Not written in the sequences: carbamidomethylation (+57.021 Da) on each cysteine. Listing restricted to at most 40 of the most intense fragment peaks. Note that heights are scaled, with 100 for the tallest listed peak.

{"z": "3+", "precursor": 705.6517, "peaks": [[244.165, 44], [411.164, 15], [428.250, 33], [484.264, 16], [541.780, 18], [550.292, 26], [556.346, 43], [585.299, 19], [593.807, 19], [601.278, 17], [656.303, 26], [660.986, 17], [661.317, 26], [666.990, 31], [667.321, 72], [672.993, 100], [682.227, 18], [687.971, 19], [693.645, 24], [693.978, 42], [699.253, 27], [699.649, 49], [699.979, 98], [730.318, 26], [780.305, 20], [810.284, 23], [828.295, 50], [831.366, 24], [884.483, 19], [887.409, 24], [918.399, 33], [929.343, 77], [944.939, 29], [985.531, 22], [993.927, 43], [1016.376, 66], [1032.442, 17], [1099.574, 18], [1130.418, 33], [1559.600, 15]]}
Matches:
1. KGEIKPSSGTNSTECQS[Phospho]PK [0.99]
Formula: C82H140N25O36PS; Calculated monoisotopic mass: 2113.9351 Da; Error: -0.9 ppm; Intensity explained: 81%; Neutral mass: 2113.933 Da; Order not fixed by the main ion series: G2-I4, P6-G9, C15-Q16, P18-K19
Labelled peaks: y2 = 244.165 | y3 = 411.164 | b4 = 428.250 | b10-H2O++ = 484.264 | b11-NH3++ = 541.780 | b11++ = 550.292 | b5 = 556.346 | b12-NH3++ = 585.299 | b12++ = 593.807 | y5-H3PO4 = 601.278 | parent-H3PO4+++ = 672.993 | y5-NH3 = 682.227 | y5 = 699.253 | parent-H2O+++ = 699.649 | parent-NH3+++ = 699.979 | y6-H3PO4 = 730.318 | y14++ = 780.305 | y6-H2O = 810.284 | y6 = 828.295 | y7-H3PO4 = 831.366 | b9 = 884.483 | b17-H3PO4++ = 887.409 | y8-H3PO4 = 918.399 | y7 = 929.343 | y18-H3PO4++ = 944.939 | b10 = 985.531 | y18++ = 993.927 | y8 = 1016.376 | y9-H3PO4 = 1032.442 | b11 = 1099.574 | y9 = 1130.418 | y14 = 1559.600

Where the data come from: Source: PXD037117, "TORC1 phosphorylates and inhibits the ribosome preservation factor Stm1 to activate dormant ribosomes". Species in the dataset: Saccharomyces cerevisiae and Homo sapiens. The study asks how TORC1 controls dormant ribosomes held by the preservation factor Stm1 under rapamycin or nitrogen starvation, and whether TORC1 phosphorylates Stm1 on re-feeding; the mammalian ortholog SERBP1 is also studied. Sample details: extract: phosphopeptides (Fe(III)-IMAC enrichment). The mass spectrometer was Orbitrap Fusion Lumos.